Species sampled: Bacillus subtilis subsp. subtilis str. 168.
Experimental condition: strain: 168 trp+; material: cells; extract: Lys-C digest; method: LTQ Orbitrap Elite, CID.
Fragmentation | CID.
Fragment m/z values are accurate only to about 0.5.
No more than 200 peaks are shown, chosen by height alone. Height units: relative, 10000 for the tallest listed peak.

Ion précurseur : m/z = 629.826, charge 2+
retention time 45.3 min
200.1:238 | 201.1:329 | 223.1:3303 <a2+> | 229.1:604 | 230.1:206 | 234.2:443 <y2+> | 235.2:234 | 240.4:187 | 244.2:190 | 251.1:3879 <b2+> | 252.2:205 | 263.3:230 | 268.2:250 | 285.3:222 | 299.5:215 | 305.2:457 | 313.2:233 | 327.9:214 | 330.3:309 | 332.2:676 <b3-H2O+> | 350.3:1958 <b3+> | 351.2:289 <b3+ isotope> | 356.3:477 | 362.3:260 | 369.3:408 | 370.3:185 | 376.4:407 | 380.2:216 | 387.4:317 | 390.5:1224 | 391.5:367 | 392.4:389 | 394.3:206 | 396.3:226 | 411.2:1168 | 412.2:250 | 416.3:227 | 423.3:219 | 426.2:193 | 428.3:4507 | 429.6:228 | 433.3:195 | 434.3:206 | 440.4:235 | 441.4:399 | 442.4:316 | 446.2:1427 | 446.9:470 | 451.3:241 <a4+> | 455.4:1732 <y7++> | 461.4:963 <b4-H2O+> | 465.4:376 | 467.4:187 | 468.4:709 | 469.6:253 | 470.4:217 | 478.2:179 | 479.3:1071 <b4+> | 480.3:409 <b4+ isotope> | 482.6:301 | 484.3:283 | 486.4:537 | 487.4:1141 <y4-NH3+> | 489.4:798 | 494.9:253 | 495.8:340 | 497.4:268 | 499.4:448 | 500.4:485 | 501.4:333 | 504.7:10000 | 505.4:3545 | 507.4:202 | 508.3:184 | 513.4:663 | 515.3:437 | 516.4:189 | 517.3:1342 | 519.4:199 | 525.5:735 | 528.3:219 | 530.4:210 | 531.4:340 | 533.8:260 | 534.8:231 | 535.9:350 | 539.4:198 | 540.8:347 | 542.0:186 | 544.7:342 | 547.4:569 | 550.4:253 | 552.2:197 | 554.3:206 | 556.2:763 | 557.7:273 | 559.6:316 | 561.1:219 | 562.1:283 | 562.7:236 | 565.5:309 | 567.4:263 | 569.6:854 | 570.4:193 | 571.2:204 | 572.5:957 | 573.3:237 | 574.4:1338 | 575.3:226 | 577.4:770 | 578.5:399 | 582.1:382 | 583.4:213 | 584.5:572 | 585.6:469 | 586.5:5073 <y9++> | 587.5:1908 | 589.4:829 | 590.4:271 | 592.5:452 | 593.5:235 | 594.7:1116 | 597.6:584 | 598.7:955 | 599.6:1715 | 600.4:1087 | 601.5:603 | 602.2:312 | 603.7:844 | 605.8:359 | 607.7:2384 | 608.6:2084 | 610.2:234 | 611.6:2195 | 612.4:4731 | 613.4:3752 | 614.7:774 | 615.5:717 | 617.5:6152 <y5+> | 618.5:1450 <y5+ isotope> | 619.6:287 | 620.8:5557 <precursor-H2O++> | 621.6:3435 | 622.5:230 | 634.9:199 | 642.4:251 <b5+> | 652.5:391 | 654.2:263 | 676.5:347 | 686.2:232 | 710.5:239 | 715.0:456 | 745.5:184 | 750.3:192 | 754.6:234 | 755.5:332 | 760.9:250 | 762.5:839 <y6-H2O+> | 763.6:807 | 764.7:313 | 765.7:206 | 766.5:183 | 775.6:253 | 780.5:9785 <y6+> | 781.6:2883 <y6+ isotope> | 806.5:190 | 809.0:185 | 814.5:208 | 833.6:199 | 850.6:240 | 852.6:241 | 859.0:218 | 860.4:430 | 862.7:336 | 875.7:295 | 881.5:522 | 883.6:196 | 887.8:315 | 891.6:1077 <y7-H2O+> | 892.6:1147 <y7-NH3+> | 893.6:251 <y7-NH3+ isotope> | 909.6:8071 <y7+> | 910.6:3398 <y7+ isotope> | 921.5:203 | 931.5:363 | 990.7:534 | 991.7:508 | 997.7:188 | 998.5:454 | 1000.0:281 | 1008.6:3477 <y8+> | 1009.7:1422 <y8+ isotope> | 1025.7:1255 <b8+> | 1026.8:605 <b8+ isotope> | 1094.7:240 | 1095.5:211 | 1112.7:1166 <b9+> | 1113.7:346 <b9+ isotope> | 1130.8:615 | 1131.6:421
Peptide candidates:
1. SYVEYLNRSK (prob. 0.99)
Modified residues: none | Formula: C56H87N15O18 | Calculated mass: 1257.6354 Da | Organism: Bacillus subtilis | Neutral mass: 1257.637 Da